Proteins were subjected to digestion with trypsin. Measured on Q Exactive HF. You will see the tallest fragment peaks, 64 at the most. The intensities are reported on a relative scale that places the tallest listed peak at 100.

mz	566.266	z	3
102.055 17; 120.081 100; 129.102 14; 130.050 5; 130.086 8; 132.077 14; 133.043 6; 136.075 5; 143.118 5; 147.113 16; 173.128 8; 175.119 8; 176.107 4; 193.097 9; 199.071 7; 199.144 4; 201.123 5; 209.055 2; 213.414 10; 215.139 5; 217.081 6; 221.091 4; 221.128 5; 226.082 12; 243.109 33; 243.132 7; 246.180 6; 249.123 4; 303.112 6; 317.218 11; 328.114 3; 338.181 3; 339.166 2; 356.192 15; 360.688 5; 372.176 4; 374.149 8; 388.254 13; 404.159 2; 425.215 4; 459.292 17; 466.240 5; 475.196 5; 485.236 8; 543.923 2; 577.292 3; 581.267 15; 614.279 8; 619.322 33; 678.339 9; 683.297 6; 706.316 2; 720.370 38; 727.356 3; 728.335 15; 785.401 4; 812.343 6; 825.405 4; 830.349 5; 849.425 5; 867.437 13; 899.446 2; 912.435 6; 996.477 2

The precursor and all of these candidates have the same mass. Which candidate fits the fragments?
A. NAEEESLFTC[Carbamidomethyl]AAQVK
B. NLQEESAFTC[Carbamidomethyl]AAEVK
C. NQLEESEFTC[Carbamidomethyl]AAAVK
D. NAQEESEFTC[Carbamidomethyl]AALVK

Answer C: NQLEESEFTC[Carbamidomethyl]AAAVK. Matched b and y ions: 2 for A, 7 for B, 15 for C and 2 for D.

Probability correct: 99%
Assigned peaks: 102.055 is immonium E; 120.081 is immonium F; 129.102 is y1-H2O; 130.086 is y1-NH3; 133.043 is immonium C(cam); 147.113 is y1; 199.071 is int. ES-H2O; 215.139 is int. LE-CO; 217.081 is int. ES; 221.128 is int. FT-CO; 226.082 is b2-NH3; 243.109 is b2; 243.132 is int. LE; 246.180 is y2; 249.123 is int. FT; 303.112 is int. C[Carbamidomethyl]AA; 317.218 is y3; 338.181 is b3-H2O; 339.166 is b3-NH3; 356.192 is b3; 360.688 is y7++; 372.176 is int. LEE; 374.149 is int. C[Carbamidomethyl]AAA; 388.254 is y4; 404.159 is int. TC[Carbamidomethyl]AA; 425.215 is y8-H2O++; 459.292 is y5; 485.236 is b4; 614.279 is b5; 619.322 is y6; 683.297 is b6-H2O; 720.370 is y7; 812.343 is b7-H2O; 830.349 is b7; 849.425 is y8-H2O; 867.437 is y8; 996.477 is y9